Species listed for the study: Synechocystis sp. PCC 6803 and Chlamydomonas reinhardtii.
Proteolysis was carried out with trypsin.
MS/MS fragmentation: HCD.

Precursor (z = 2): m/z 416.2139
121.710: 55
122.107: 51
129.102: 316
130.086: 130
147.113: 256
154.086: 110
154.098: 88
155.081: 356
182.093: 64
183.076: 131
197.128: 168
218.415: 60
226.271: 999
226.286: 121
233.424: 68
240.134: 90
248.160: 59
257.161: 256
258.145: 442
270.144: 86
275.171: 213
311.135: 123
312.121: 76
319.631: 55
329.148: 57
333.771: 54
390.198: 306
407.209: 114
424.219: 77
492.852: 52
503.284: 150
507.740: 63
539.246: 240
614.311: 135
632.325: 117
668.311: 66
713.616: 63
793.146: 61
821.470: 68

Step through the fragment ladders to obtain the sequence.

A neutral mass of 830.413 Da follows from the precursor at m/z 416.2139 with charge 2+.

y series, C-terminal residue first, counted from water plus a proton (19.018):
y1 147.113: +128.095 = K
y2 275.171: +128.058 = Q
y3 390.198: +115.027 = D
y4 503.284: +113.086 = L/I
y5 632.325: +129.041 = E
From: last y ion; to: whole peptide (MH+); difference: 199.10 = a gap, perhaps A + Q

Putting the steps together: <gap 199.10>ELDQK. This is not a full sequence. L stands for leucine or isoleucine, which have the same mass.

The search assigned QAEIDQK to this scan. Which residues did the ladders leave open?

- QA: calculated 199.096, observed 199.10
Calculated mass 830.413 Da; observed 830.413 Da.

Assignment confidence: 99%
Fragment matches: {"129.10": "y1-H2O", "130.09": "y1-NH3", "147.11": "y1", "182.09": "b2-H2O", "183.08": "b2-NH3", "257.16": "y2-H2O", "258.15": "y2-NH3", "275.17": "y2", "311.14": "b3-H2O", "312.12": "b3-NH3", "329.15": "b3", "390.20": "y3", "407.21": "precursor-H2O(2+)", "424.22": "b4-H2O", "503.28": "y4", "539.25": "b5-H2O", "614.31": "y5-H2O", "632.33": "y5"}